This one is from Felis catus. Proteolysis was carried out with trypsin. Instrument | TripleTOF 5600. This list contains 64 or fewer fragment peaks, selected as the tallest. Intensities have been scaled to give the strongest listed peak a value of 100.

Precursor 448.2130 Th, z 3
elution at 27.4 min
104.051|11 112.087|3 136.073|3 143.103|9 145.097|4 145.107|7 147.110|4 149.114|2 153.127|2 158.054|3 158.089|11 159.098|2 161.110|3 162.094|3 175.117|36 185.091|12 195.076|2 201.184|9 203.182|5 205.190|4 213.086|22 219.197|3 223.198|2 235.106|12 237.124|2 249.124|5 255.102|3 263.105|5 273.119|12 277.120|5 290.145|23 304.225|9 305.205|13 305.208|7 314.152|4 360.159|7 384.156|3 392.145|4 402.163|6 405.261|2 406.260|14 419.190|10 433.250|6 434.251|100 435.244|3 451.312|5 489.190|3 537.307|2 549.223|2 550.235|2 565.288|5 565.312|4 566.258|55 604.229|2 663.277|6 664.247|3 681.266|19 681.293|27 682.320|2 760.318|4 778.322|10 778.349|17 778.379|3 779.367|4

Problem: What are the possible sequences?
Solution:
1. (itraq8)-EMPDFEDR (0.99)

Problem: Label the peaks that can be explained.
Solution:
y1 175.117
y2 290.145
y3 419.190
y4 566.258
y5 681.293
y6 778.349
b1 434.251
b2 565.288
y2-NH3 273.119
y3-NH3 402.163
y4-NH3 549.223
y5-H2O 663.277
y5-NH3 664.247
y6-H2O 760.318
a1 406.260
a2 537.307
int. PD-CO 185.091
int. PD 213.086
int. DF-CO 235.106
int. FE-CO 249.124
int. DF 263.105
int. FE 277.120
int. DFE 392.145
int. PDFED 604.229
M immonium 104.051
R-NH3 immonium 112.087

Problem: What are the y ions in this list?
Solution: y1, y2, y3, y4, y5 and y6.